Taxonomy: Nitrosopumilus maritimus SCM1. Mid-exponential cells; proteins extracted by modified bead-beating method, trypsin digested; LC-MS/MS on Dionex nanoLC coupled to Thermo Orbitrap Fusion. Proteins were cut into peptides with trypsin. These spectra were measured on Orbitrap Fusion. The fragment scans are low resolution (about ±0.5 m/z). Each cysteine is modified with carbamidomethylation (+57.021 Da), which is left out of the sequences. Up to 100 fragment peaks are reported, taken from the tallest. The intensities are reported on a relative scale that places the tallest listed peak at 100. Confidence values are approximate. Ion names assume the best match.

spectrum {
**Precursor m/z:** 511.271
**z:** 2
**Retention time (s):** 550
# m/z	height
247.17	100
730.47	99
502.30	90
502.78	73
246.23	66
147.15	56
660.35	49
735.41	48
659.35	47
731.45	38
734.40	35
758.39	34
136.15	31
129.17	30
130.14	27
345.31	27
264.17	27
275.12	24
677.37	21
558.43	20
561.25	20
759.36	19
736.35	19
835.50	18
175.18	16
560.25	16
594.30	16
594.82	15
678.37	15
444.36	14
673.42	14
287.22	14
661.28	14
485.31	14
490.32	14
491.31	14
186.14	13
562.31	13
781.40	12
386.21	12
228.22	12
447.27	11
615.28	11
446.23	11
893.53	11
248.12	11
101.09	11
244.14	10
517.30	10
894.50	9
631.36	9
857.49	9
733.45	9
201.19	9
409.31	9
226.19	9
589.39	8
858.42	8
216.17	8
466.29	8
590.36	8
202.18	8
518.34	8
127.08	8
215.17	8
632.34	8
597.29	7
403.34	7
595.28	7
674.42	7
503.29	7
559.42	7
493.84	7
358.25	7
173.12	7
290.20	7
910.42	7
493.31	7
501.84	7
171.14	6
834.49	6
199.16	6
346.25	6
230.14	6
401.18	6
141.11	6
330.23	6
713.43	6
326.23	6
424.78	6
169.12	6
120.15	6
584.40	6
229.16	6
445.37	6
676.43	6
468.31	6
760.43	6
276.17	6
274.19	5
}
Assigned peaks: 147.15 is y1+ +K, 246.23 is y2+ +V, 345.31 is y3+ +V, 444.36 is y4+ +V, 558.43 is y5+ +N, 673.42 is y6+ +D, 730.47 is y7+ +G, 893.53 is y8+ +Y, 677.37 is b6+, 129.17 is y1-H2O+, 228.22 is y2-H2O+, 713.43 is y7-NH3+, 274.19 is b2-H2O+, 275.12 is b2-NH3+, 446.23 is b4-H2O+, 560.25 is b5-H2O+, 561.25 is b5-NH3+, 659.35 is b6-H2O+, 660.35 is b6-NH3+, 758.39 is b7-H2O+, 857.49 is b8-H2O+, 101.09 is a1+, 264.17 is a2+, 447.27 is y8++ or b4-NH3+, 502.30 is precursor-H2O++, 136.15 is immonium Y, 445.37 is y4+ iso1, 559.42 is y5+ iso1, 661.28 is b6-NH3+ iso1, 674.42 is y6+ iso1, 731.45 is y7+ iso1
Proposed sequence: QYGDNVVVK (99%)
Mods: none | Formula: C45H72N12O15 | Intensity explained: 49% | Organism: Nitrosopumilus maritimus | Order not fixed by the main ion series: none